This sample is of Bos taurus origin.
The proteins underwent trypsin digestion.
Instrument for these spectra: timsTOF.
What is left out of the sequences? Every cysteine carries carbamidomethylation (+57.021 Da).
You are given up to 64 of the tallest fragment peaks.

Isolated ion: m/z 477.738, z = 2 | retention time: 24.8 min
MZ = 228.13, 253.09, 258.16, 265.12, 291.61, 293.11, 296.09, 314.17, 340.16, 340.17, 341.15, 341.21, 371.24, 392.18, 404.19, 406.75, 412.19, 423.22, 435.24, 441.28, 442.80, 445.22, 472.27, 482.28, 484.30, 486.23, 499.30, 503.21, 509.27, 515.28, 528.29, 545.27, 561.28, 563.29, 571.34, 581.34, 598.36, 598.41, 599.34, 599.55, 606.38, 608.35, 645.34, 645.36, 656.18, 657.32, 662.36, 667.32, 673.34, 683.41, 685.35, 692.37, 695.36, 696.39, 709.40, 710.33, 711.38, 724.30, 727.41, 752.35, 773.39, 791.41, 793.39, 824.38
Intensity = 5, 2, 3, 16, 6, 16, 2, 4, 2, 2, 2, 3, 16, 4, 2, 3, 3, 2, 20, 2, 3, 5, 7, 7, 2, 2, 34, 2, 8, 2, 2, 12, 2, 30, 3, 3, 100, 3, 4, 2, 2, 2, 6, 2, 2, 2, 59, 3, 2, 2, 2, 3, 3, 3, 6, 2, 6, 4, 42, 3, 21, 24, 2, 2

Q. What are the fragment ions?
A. 258.16 (y2-CH4SO), 265.12 (a2), 293.11 (b2), 371.24 (y3-CH4SO), 392.18 (b3), 435.24 (y3), 499.30 (y4-CH4SO), 503.21 (b4-NH3), 563.29 (y4), 598.36 (y5-CH4SO), 645.34 (y5-NH3), 662.36 (y5), 727.41 (y6-CH4SO), 773.39 (y6-H2O), 791.41 (y6)

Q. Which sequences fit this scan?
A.
1. YEVQLM(+15.99)R, probability 0.99

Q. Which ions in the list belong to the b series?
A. b2 and b3.

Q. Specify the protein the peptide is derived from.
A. Lysosome-associated membrane glycoprotein 1 (LAMP1, Q05204), residues 107 to 113.

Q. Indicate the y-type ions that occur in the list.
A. y3, y4, y5 and y6.

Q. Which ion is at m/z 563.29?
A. The peak at m/z 563.29 belongs to y4, i.e. the last 4 residues (QLMR), charge 1+.